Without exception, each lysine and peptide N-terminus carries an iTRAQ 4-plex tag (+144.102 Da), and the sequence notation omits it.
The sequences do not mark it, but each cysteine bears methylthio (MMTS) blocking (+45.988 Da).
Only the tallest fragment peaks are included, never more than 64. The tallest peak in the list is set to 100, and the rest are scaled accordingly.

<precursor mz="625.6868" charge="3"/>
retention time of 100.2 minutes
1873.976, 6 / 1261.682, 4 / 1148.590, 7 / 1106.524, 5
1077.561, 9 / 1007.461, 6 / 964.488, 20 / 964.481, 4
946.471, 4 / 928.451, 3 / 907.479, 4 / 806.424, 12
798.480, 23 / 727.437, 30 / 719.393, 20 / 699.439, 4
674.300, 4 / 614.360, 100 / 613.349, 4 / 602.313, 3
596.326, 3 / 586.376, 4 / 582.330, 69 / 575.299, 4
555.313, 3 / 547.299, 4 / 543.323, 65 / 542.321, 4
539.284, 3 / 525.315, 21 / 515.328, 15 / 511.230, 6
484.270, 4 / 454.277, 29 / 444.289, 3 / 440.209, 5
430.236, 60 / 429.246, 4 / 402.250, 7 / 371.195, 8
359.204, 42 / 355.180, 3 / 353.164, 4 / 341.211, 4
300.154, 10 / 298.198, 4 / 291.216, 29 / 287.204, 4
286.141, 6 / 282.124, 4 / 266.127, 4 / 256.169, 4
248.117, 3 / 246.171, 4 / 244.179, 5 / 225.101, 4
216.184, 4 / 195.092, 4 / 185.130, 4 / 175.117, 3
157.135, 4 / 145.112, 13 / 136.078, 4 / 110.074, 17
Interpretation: VDALAIAIGTSHGAYK
Estimated probability: 99%
Modifications: only the fixed ones
Formula: C79[13C]6H139N21[15N]2O24
Calculated mass: 1874.0505 Da
Error: -6.4 ppm
Intensity explained: 78%
Backbone bonds with an ion: 15 of 15
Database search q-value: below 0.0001
Observed mass: 1874.039 Da
Stretches of unproven order: none
Fragment matches: 614.36 b5+; 582.33 y4+; 543.32 b4+; 430.24 b3+; 359.20 b2+; 727.44 b6+; 454.28 y2+; 291.22 y1+; 798.48 b7+; 525.32 y3+; 964.49 y8+; 719.39 y5+; 110.07 imm. H; 515.33 a4+; 806.42 y6+; 300.15 internal DAL; 1077.56 y9+; 402.25 a3+; 244.18 b1+; 216.18 a1+; 907.48 y7+; 946.47 y8-H2O+; 136.08 imm. Y; 1261.68 y11+; 539.28 y9++

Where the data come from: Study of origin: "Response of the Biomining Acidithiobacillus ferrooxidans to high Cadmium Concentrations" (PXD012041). Sample organism: Acidithiobacillus ferrooxidans ATCC 53993. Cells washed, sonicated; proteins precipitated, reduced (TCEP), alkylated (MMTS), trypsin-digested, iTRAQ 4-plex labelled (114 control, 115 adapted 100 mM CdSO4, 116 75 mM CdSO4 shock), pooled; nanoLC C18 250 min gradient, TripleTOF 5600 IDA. Sample details: strain: ATCC 53993; material: cells; itraq mix: control (114), adapted to 100 mM CdSO4 (115), 60 min shock in 75 mM CdSO4 (116). Enzyme: trypsin. These spectra were measured on TripleTOF 5600.